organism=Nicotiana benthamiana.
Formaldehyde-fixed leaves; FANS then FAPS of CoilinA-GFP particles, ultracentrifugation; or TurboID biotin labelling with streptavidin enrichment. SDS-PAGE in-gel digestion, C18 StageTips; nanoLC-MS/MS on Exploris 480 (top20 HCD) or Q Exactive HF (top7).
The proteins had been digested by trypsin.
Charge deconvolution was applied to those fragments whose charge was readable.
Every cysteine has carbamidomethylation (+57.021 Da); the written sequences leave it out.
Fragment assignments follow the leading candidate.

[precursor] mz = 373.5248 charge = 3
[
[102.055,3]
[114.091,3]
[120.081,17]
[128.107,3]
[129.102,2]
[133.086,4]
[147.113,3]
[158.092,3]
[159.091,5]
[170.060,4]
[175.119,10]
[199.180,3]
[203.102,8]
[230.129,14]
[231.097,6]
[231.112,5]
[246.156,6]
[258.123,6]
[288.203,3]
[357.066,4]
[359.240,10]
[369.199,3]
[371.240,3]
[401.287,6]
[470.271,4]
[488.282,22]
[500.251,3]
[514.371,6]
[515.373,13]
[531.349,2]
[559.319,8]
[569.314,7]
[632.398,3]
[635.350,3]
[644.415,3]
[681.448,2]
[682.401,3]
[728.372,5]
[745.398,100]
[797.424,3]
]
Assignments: y1 at 175.119; y3 at 369.199; y5 at 569.314; y6 at 682.401; y7 at 797.424; y1-NH3 at 158.092; immonium F at 120.081
Interpretation: FSSDLSIHGR
Confidence: very likely, 90%
Molecular formula: C48H75N15O16; Calculated monoisotopic mass: 1117.5516 Da; Cleavages seen: 5 of 9; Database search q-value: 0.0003; Measured neutral mass: 1117.553 Da